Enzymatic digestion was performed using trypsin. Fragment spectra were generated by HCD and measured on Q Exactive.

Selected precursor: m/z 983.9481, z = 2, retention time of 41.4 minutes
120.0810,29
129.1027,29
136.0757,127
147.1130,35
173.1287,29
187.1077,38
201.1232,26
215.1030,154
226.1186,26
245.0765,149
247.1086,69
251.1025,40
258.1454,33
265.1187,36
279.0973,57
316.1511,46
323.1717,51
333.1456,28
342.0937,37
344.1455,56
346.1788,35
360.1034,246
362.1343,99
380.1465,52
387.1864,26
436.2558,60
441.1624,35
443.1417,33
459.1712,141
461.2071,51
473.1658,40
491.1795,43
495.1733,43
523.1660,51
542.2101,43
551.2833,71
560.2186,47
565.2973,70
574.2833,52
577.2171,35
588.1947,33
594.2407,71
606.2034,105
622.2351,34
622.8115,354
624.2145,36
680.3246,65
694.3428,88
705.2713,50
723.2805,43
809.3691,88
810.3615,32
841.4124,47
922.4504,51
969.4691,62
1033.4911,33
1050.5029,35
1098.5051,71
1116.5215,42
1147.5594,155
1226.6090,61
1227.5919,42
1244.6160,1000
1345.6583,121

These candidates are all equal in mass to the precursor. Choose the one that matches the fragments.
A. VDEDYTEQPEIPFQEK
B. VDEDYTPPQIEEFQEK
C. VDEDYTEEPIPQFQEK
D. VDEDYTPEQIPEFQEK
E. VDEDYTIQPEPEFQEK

B fits best.

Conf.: 99%
Fragment ions: 1244.6160 -> y10 | 622.8115 -> y10^2+ | 360.1034 -> int(DED) | 1147.5594 -> y9 | 215.1030 -> b2 | 245.0765 -> int(DE) | 459.1712 -> b4 | 136.0757 -> Y immonium | 1345.6583 -> y11 | 362.1343 -> int(DYT-H2O) | 694.3428 -> int(PPQIEE) | 809.3691 -> y6 | 594.2407 -> a5 | 551.2833 -> y4 | 565.2973 -> int(PPQIE) | 247.1086 -> int(YT-H2O) | 680.3246 -> y5 | 1226.6090 -> y10-H2O | 436.2558 -> int(PPQI) | 279.0973 -> int(DY) | 344.1455 -> b3 | 380.1465 -> int(DYT) | 574.2833 -> y9^2+ | 323.1717 -> int(PPQ) | 922.4504 -> y7 | 523.1660 -> int(DEDY) | 705.2713 -> b6-H2O | 316.1511 -> a3 | 723.2805 -> b6 | 1227.5919 -> y10-NH3 | 251.1025 -> int(DY-CO) | 187.1077 -> a2 | 342.0937 -> int(DED-H2O) | 265.1187 -> int(YT) | 147.1130 -> y1 | 441.1624 -> b4-H2O | 1050.5029 -> y8 | 622.2351 -> b5 | 1033.4911 -> y8-NH3 | 258.1454 -> y2-H2O | 129.1027 -> y1-H2O | 120.0810 -> F immonium | 226.1186 -> int(PQ) | 387.1864 -> y3-NH3